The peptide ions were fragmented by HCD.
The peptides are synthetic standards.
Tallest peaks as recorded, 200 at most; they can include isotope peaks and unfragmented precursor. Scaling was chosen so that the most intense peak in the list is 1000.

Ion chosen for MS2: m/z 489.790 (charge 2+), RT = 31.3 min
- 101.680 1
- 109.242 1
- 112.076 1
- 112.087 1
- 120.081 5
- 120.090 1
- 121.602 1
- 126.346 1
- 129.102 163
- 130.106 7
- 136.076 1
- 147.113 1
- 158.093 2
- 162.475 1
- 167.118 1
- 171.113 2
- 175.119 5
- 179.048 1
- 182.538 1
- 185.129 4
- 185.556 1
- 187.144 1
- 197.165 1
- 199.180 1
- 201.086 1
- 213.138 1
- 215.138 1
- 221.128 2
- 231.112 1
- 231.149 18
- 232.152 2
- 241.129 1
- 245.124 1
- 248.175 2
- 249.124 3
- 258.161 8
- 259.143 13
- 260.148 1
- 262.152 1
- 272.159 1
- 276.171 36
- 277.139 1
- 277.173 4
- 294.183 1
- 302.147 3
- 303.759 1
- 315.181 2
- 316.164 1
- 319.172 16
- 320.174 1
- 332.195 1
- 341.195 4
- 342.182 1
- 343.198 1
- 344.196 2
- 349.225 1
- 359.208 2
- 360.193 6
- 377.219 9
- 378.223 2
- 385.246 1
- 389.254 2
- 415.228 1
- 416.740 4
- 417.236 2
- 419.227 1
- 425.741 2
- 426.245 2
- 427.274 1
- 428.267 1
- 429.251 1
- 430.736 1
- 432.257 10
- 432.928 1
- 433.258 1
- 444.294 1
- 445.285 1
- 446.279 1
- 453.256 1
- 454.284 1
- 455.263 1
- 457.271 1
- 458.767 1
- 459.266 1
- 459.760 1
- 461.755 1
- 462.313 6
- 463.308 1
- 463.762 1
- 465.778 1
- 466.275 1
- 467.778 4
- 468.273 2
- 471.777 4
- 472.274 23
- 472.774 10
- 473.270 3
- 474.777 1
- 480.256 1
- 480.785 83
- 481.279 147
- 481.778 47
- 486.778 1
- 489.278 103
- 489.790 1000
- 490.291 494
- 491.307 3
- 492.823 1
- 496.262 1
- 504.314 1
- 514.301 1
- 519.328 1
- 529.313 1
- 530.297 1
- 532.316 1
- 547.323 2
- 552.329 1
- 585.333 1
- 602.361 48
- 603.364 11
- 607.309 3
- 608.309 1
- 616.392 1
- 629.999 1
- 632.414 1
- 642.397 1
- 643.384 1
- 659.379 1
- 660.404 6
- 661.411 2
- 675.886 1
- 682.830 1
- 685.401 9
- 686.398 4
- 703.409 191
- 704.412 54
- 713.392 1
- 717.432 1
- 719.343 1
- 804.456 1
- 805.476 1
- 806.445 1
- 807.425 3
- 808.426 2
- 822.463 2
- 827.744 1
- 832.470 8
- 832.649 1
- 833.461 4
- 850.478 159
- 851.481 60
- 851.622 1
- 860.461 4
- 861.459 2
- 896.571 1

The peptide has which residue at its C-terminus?
R (arginine).

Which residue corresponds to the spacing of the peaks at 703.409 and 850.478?
The gap equals 147.069 and corresponds to phenylalanine (F), which has a residue mass of 147.068.

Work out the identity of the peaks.
175.119 (y1 +R) | 262.152 (y2 +S) | 319.172 (y3 +G) | 432.257 (y4 +L) | 602.361 (y6 +LG) | 703.409 (y7 +T) | 850.478 (y8 +F) | 425.741 (y8^2+) | 276.171 (b2 +KF) | 377.219 (b3 +T) | 547.323 (b5 +LG) | 660.404 (b6 +L) | 717.432 (b7 +G) | 804.456 (b8 +S) | 158.093 (y1-NH3) | 245.124 (y2-NH3) | 302.147 (y3-NH3) | 415.228 (y4-NH3) | 585.333 (y6-NH3) | 685.401 (y7-H2O) | 832.470 (y8-H2O) | 416.740 (y8-H2O^2+) | 258.161 (b2-H2O) | 259.143 (b2-NH3) | 359.208 (b3-H2O) | 360.193 (b3-NH3) | 529.313 (b5-H2O) | 530.297 (b5-NH3) | 642.397 (b6-H2O) | 643.384 (b6-NH3) | 248.175 (a2) | 349.225 (a3) | 519.328 (a5) | 632.414 (a6) | 480.785 (p-H2O^2+) | 481.279 (p-NH3^2+) | 489.790 (p^2+) | 171.113 (internal-LG) | 187.144 (internal-TL-CO) | 215.138 (internal-TL) | 221.128 (internal-FT-CO) | 231.112 (internal-FT-H2O) | 249.124 (internal-FT) | 272.159 (internal-TLG) | 385.246 (internal-TLGL) | 419.227 (internal-FTLG) | 112.087 (R-NH3 immonium) | 120.081 (F immonium) | 260.148 (b2-NH3 iso1) | 277.173 (b2 iso1) | 320.174 (y3 iso1) | 378.223 (b3 iso1) | 426.245 (y8^2+ iso1) | 433.258 (y4 iso1) | 481.778 (p-NH3^2+ iso1) | 490.291 (p^2+ iso1) | 603.364 (y6 iso1) | 661.411 (b6 iso1) | 686.398 (y7-H2O iso1) | 704.412 (y7 iso1) | 851.481 (y8 iso1)

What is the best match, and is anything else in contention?
KFTLGLGSR
Match confidence: 99%

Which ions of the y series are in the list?
y1, y2, y3, y4, y6, y7 and y8.